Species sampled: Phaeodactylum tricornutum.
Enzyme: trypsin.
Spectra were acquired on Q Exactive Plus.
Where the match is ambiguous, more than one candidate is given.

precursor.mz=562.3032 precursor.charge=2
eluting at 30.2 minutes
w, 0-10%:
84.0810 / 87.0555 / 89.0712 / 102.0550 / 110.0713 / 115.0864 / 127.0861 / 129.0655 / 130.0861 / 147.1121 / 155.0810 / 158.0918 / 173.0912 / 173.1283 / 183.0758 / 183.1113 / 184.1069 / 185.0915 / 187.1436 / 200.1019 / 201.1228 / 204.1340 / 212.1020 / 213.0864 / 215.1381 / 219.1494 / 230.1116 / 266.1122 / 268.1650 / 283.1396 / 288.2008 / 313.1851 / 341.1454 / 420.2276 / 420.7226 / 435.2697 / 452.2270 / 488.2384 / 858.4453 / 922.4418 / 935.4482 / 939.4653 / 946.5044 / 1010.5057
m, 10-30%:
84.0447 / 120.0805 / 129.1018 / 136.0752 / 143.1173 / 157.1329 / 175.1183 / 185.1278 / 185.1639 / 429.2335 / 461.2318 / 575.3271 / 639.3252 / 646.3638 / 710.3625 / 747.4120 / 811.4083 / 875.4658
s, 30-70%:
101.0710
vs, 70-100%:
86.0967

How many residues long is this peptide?
10 residues long.

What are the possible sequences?
IAQTAGM[Oxidation]FIR, probability 90%

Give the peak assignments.
84.0447: Q-NH3 immonium, 86.0967: L/I immonium, 101.0710: Q immonium, 120.0805: F immonium, 129.0655: AG internal, 155.0810: TA-H2O internal, 157.1329: a2, 158.0918: y1-NH3, 173.0912: TA internal, 175.1183: y1, 185.1278: b2, 200.1019: AQ internal, 212.1020: QT-H2O internal, 230.1116: QT internal, 288.2008: y2, 313.1851: b3, 435.2697: y3, 461.2318: y8-H2O++, 575.3271: y5-CH4SO, 639.3252: y5, 646.3638: y6-CH4SO, 710.3625: y6, 747.4120: y7-CH4SO, 811.4083: y7, 875.4658: y8-CH4SO, 922.4418: y8-NH3, 939.4653: y8, 946.5044: y9-CH4SO, 1010.5057: y9

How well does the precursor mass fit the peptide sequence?
The calculated m/z equals 562.3001; accordingly, the error equals +5.6 ppm.

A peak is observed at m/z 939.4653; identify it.
The ion y8 accounts for m/z 939.4653: the last 8 residues (QTAGMFIR), charge 1+.

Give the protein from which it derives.
ABC transporter domain-containing protein (PHATRDRAFT_27838, B7G0T6), residues 849 to 858.